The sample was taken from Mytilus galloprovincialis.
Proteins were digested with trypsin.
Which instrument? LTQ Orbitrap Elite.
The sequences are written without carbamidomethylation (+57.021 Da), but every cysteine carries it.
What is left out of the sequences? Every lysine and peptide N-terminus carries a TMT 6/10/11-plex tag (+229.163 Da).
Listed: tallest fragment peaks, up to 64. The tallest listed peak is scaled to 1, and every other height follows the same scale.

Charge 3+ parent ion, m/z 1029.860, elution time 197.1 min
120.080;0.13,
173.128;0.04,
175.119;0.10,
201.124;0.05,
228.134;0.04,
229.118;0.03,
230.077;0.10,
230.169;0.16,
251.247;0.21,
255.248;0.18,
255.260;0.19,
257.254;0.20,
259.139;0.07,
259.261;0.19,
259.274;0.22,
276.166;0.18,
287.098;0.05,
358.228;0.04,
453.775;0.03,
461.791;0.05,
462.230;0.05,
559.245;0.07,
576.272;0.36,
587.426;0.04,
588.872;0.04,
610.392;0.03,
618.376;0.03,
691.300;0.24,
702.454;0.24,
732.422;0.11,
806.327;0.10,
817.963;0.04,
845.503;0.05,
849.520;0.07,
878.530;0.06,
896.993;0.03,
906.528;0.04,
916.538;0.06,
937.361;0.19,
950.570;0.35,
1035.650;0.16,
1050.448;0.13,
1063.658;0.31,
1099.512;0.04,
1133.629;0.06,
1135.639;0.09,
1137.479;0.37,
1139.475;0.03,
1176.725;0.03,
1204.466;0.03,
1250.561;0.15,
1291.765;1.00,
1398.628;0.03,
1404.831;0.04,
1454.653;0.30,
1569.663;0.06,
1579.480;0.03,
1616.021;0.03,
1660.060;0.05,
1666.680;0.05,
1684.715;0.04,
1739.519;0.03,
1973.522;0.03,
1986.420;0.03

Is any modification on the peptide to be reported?
Modifications to report: none.

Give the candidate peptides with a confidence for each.
KDFTLLDINDGFLSLMDDNGETR [very high]

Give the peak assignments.
1291.765 → b7
1137.479 → y10
576.272 → y5
950.570 → b4
1063.658 → b5
1454.653 → y13
702.454 → b2
691.300 → y6
937.361 → y8
276.166 → y2
1035.650 → a5
230.169 → whole tag
1250.561 → y11
1050.448 → y9
120.080 → imm. F
230.077 → int(ND)
175.119 → y1
806.327 → y7
559.245 → y5-NH3
259.139 → y2-NH3
849.520 → b3
1569.663 → y14
201.124 → int(LS)
462.230 → y4
287.098 → int(NDG)
1666.680 → y15-NH3
173.128 → int(LS-CO)
228.134 → int(IN)
588.872 → b6++
1404.831 → b8
587.426 → b1
1176.725 → b6
229.118 → int(LD)

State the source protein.
Translation initiation factor 5A (MGAL_10B070807, A0A8B6BUC5), residues 90 to 112.

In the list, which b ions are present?
b1, b2, b3, b4, b5, b6, b7 and b8.